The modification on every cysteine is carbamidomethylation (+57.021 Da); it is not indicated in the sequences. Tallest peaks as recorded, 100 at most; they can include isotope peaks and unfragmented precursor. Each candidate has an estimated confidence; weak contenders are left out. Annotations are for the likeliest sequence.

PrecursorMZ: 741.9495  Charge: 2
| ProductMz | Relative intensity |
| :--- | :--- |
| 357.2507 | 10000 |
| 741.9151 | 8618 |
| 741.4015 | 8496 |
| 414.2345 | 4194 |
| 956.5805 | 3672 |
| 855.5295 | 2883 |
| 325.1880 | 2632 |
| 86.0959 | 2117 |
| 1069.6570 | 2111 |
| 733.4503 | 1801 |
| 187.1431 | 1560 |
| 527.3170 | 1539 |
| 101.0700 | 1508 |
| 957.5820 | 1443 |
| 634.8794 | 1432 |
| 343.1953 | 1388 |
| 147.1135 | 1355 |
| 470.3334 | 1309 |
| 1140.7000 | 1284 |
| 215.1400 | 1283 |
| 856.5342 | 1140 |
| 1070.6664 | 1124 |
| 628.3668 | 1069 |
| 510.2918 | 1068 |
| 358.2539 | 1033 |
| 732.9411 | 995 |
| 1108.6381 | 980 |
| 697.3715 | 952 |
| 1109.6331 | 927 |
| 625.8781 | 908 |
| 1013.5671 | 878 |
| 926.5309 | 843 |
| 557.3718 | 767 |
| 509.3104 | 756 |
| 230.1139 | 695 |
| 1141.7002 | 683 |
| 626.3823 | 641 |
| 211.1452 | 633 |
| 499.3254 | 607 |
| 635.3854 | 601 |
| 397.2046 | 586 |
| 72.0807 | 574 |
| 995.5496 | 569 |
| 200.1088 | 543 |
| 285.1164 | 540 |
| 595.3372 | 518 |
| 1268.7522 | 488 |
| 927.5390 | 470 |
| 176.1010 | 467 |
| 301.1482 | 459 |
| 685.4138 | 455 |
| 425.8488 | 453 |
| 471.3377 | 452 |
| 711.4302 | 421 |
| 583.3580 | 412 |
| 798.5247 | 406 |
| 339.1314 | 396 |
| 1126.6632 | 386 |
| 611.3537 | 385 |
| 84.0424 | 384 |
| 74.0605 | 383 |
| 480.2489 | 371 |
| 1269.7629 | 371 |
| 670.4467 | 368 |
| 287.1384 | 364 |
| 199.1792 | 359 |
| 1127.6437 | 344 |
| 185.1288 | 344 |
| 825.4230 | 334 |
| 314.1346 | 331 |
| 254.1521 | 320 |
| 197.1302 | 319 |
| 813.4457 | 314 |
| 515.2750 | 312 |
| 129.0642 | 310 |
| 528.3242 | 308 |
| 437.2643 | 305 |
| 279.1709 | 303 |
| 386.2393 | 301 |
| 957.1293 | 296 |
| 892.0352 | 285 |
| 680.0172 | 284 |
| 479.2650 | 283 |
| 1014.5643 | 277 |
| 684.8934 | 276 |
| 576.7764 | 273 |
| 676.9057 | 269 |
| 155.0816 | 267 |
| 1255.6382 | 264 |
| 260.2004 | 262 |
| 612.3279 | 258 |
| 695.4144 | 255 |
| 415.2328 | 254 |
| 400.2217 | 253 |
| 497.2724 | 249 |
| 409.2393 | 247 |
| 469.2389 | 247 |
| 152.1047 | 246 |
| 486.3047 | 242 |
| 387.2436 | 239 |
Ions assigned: y1 at 147.1135; y2 at 260.2004; y3 at 357.2507; y4 at 470.3334; y5 at 557.3718; y6 at 670.4467; y7 at 798.5247; y8 at 855.5295; y9 at 956.5805; y10 at 1069.6570; y11 at 1140.7000; y12 at 1268.7522; y12^2 at 634.8794; y13^2 at 685.4138; b2 at 215.1400; b3 at 343.1953; b4 at 414.2345; b5 at 527.3170; b6 at 628.3668; b8 at 813.4457; b9 at 926.5309; b10 at 1013.5671; b11 at 1126.6632; y12-18^2 at 625.8781; y13-17^2 at 676.9057; b2-18 at 197.1302; b3-18 at 325.1880; b4-17 at 397.2046; b5-18 at 509.3104; b5-17 at 510.2918; b10-18 at 995.5496; b11-18 at 1108.6381; a2 at 187.1431; a4 at 386.2393; a5 at 499.3254; precursor-18^2 at 732.9411; internal-AL at 185.1288; internal-IP at 211.1452; internal-TQ at 230.1139; internal-TQA at 301.1482; internal-LTGQ at 400.2217; immonium T at 74.0605; immonium L/I at 86.0959; immonium Q at 101.0700; y3+i at 358.2539; y4+i at 471.3377; b5+i at 528.3242; y12-18^2+i at 626.3823; y12^2+i at 635.3854; y8+i at 856.5342; b9+i at 927.5390; y9+i at 957.5820; b10+i at 1014.5643; y10+i at 1070.6664; b11-18+i at 1109.6331; y11+i at 1141.7002; y12+i at 1269.7629
Ranking:
1. LTQALTGQLSIPIK [confident, 99%]
Elemental formula: C67H119N17O20
Calculated monoisotopic mass: 1481.8817 Da
Precursor error: +1.8 ppm

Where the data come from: Protein cleavage by trypsin. Fragmentation mode: CID.